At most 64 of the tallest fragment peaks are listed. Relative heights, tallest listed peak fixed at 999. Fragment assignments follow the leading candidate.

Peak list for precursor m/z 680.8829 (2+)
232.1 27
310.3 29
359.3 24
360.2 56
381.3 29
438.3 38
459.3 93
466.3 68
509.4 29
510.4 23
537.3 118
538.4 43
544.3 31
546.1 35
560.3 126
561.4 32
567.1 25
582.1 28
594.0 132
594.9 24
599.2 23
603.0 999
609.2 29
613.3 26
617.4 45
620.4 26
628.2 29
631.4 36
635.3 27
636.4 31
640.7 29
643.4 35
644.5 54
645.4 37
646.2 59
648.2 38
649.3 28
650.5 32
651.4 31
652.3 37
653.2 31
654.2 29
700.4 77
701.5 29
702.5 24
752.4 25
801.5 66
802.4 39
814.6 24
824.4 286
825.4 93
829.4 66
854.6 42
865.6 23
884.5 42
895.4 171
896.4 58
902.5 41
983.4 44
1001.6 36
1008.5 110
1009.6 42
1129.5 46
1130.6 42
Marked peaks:
m/z 232.1: y2
m/z 360.2: y3
m/z 459.3: y4
m/z 560.3: y5
m/z 824.4: y7
m/z 895.4: y8
m/z 1008.5: y9
m/z 603.0: y11++
m/z 652.3: y12++
m/z 466.3: b5
m/z 537.3: b6
m/z 700.4: b7
m/z 801.5: b8
m/z 902.5: b9
m/z 1001.6: b10
m/z 594.0: y11-H2O++
m/z 884.5: b9-H2O
m/z 983.4: b10-H2O
m/z 438.3: a5
m/z 538.4: b6 isotope
m/z 561.4: y5 isotope
m/z 701.5: b7 isotope
m/z 802.4: b8 isotope
m/z 825.4: y7 isotope
m/z 896.4: y8 isotope
m/z 1009.6: y9 isotope
Candidates:
- GVPVLAYTTVQGR - very high, 99%
Elemental formula: C61H101N17O18 | Calculated monoisotopic mass: 1359.7510 Da | Mass error: +0.1 ppm | Backbone bonds with an ion: 10 of 12 | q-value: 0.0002 | Taxon: Trypanosoma cruzi | Neutral mass: 1359.751 Da | Order taken from the database: P3-V4, G12-R13

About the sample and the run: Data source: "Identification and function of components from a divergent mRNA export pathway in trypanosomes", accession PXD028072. The sample material stems from Trypanosoma cruzi Dm28c. The sample: strain: Dm28c; genotype: wild type. Digested with trypsin. Data acquired on LTQ Orbitrap XL ETD. Expect fragment mass errors of up to 0.5 m/z.